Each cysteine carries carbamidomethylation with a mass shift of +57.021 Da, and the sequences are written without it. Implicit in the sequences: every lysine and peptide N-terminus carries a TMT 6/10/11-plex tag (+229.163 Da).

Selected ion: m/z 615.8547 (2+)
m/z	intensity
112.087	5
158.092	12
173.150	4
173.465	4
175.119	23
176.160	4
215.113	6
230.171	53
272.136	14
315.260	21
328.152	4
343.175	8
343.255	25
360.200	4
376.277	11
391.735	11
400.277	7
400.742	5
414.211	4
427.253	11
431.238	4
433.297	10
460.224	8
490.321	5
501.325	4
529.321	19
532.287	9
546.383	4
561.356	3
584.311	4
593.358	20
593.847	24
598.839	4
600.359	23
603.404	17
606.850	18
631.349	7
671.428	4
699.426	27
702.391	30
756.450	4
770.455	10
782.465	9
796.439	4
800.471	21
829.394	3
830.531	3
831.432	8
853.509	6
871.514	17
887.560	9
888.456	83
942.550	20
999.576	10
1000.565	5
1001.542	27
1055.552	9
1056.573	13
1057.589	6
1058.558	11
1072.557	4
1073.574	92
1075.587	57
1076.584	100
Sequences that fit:
1. IGEAVTAAGGR [almost certain]
Modifications: only the fixed ones | Monoisotopic mass: 1229.6931 Da | Precursor error: +1.4 ppm | Bonds covered: 10 of 10 | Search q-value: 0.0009 | Measured neutral mass: 1229.695 Da | Residues the ladder does not order: none
Peak assignments:
imm R-NH3	112.087
y1-NH3	158.092
y1	175.119
y2-NH3	215.113
whole tag	230.171
y3-NH3	272.136
a1	315.260
y4-NH3	343.175
b1	343.255
y4	360.200
b2	400.277
y5-NH3	414.211
y5	431.238
a3	501.325
b3	529.321
y6	532.287
b4	600.359
parent-H2O^2	606.850
y7	631.349
a5	671.428
b5	699.426
y8	702.391
b6-H2O	782.465
b6	800.471
y9	831.432
b7-H2O	853.509
b7	871.514
y10	888.456
b8	942.550
b9	999.576

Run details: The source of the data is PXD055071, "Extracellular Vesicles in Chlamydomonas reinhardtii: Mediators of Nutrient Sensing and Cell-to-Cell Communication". The sample was taken from Chlamydomonas reinhardtii. Experimental condition: material: extracellular vesicles from culture medium. The protein sample was treated with trypsin for digestion. Instrument = Orbitrap Fusion; fragmentation = HCD.